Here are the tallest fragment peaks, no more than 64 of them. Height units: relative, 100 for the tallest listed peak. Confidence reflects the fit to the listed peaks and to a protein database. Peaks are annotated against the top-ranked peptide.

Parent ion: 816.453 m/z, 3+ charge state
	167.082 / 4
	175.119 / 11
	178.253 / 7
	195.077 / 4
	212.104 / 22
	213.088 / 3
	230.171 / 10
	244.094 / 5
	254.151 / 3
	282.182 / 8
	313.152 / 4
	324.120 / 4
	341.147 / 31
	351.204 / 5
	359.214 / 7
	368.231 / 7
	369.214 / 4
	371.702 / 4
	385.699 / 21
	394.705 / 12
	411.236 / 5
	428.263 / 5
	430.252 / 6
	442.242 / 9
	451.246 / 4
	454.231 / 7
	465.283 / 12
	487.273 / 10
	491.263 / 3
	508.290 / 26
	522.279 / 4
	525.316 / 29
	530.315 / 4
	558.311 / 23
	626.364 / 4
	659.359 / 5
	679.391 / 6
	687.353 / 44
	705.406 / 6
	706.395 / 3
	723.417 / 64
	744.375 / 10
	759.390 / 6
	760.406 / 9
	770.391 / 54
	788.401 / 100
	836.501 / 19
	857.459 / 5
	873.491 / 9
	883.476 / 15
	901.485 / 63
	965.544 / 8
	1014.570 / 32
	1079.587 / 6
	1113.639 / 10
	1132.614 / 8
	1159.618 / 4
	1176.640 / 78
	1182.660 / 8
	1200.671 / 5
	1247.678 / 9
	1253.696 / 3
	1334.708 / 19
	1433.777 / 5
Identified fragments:
mz,ion
175.119,y(1)
212.104,int(PN)
230.171,tag ion
244.094,int(NE)
254.151,int(PGV)
341.147,int(PNE)
351.204,int(PPGV)
359.214,b(1)
411.236,y(4)-NH3
428.263,y(4)
430.252,b(2)
454.231,int(PNEL)
487.273,b(3)
508.290,y(5)-NH3
525.316,y(5)
530.315,a(4)
558.311,b(4)
626.364,y(6)
659.359,a(5)
687.353,b(5)
705.406,y(7)-H2O
706.395,y(7)-NH3
723.417,y(7)
760.406,a(6)
770.391,b(6)-H2O
788.401,b(6)
836.501,y(8)
873.491,a(7)
883.476,b(7)-H2O
901.485,b(7)
965.544,y(9)
1014.570,b(8)
1079.587,y(10)
1113.639,b(9)
1159.618,y(11)-NH3
1176.640,y(11)
1182.660,b(10)-H2O
1200.671,b(10)
1247.678,y(12)
1253.696,b(11)-H2O
1334.708,y(13)
1433.777,y(14)
Candidate peptides:
* [TMT6plex]-EAGAETILVSAPNELPTPPGVR	confident, 99%
Formula: C105[13C]4H180N27[15N]O35
Matched intensity: 84%
Bonds covered: 19 of 21
From protein: Coenzyme A biosynthesis bifunctional protein CoaBC (coaBC, B8FSC0)
Species: Desulfitobacterium hafniense
Measured neutral mass: 2446.337 Da
Residues whose order the peaks leave open: P19-V21

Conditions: Species of origin: Desulfitobacterium hafniense DCB-2. Experimental condition: strain: DCB-2; material: cells; extract: OFF-Gel peptide fraction; fraction: 01. enzyme=trypsin. Spectra were recorded on Orbitrap Fusion Lumos using HCD fragmentation.